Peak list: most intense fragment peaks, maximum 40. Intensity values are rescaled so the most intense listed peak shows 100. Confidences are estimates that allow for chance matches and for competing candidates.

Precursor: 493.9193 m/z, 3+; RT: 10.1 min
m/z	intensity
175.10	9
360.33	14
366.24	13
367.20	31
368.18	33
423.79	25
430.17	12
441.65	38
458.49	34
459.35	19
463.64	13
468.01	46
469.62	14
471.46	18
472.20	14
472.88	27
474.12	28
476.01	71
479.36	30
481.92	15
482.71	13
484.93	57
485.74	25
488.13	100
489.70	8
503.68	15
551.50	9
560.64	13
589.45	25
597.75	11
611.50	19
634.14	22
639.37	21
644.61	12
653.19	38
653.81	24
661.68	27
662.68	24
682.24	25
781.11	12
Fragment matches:
ion	m/z
y1 +R	175.10
y3 +GQ	360.33
y4 +N	474.12
y5 +C[+57.0215]	634.14
b6++	423.79
b7++ +C[+57.0215]	503.68
b8++ +N	560.64
b9++ +G	589.45
b10++ +Q	653.19
precursor-H2O+++	488.13
Ranking:
  [+229.1629]-RGQGAFC[+57.0215]NGQR (confidence 99%)
Modified residues: a TMT 6/10/11-plex tag on the N-terminus and carbamidomethylation on C7
Formula: C57[13C]4H99N22[15N]O18S
Calculated monoisotopic mass: 1478.7364 Da
Mass error: -0.2 ppm
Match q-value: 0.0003
Protein: Inositol monophosphatase 2 (Impa2, Q91UZ5)
Protein positions: 148-158

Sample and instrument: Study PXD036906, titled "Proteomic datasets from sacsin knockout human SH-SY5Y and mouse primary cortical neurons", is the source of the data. Sample organism: Mus musculus. Proteins were subjected to digestion with trypsin. MS2 fragmentation method: CID. The fragment scans are low resolution (about ±0.5 m/z).